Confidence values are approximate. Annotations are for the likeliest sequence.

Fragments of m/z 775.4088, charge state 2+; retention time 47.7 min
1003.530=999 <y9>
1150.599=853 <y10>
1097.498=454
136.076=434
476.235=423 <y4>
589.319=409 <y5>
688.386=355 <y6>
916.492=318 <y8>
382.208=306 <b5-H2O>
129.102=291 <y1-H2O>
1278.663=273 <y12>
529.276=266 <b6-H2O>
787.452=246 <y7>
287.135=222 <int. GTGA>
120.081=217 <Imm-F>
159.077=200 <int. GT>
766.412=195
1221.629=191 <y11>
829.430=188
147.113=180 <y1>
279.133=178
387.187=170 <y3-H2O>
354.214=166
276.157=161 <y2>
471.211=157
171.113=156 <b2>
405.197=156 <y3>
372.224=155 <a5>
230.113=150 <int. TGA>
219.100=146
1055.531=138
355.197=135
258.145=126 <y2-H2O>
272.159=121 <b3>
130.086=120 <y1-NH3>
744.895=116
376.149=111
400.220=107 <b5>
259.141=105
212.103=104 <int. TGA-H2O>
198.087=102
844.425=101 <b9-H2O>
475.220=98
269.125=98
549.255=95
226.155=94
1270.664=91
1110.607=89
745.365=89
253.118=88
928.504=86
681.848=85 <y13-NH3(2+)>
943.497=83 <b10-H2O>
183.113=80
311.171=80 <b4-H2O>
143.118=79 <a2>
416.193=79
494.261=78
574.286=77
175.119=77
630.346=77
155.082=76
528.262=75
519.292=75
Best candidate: LGTGAFSEVVLAEEK, probability 0.99
PTMs: none
Theoretical neutral mass: 1548.8035 Da
Error: -0.3 ppm
Intensity explained: 65%
Protein match: Calcium/calmodulin-dependent protein kinase type 1D (CAMK1D, Q8IU85)
Organism: Homo sapiens

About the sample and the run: The sample derives from Homo sapiens. Fragmentation was carried out by HCD.